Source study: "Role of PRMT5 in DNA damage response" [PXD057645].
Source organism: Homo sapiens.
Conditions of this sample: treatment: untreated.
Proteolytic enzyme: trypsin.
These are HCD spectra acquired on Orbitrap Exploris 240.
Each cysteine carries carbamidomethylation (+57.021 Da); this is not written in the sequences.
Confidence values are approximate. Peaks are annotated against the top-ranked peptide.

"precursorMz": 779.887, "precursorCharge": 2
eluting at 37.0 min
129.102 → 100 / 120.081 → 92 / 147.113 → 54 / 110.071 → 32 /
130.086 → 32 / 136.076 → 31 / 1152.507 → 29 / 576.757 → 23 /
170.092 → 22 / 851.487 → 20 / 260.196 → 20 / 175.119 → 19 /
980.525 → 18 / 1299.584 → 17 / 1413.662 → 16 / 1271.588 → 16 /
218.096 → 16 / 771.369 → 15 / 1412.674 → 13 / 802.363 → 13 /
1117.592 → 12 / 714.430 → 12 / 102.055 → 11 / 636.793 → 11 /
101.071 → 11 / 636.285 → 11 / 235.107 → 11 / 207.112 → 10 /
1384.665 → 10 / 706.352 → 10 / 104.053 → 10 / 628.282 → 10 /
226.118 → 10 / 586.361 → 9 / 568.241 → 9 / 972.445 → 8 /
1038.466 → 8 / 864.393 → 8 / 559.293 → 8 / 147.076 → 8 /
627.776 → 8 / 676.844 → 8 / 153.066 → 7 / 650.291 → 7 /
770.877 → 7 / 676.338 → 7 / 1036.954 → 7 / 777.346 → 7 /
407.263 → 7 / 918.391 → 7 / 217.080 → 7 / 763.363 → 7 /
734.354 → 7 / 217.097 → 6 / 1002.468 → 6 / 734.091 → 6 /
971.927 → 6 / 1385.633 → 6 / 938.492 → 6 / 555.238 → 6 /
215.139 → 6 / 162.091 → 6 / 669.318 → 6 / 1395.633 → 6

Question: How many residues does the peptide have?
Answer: Residue count: 12.

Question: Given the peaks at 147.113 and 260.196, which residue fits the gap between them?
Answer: For a gap of 113.083, the match is leucine or isoleucine (L/I), with residue mass 113.084.

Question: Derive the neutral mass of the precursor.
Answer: Computed: 1557.759 Da. Method: (m/z − 1.00728) × 2.

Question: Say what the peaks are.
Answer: 101.07 Imm-Q | 102.06 Imm-E | 120.08 Imm-F | 129.10 y1-H2O | 130.09 y1-NH3 | 147.11 y1 | 207.11 a2 | 217.08 int SE | 217.10 b2-H2O | 235.11 b2 | 260.20 y2 | 407.26 y3 | 568.24 b9-NH3²⁺ | 576.76 b9²⁺ | 650.29 b10²⁺ | 706.35 y11²⁺ | 770.88 precursor-H2O²⁺ | 771.37 precursor-NH3²⁺ | 777.35 b6 | 1038.47 b8 | 1152.51 b9 | 1299.58 b10 | 1384.67 a11 | 1395.63 b11-NH3 | 1412.67 b11

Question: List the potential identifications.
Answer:
* FSEEQRFNNFLK, 99%

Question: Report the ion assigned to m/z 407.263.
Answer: The peak at m/z 407.263 is assigned to y3, which represents the last 3 residues (FLK), charge 1+.

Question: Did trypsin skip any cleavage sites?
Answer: Count: 1. Location: after R6.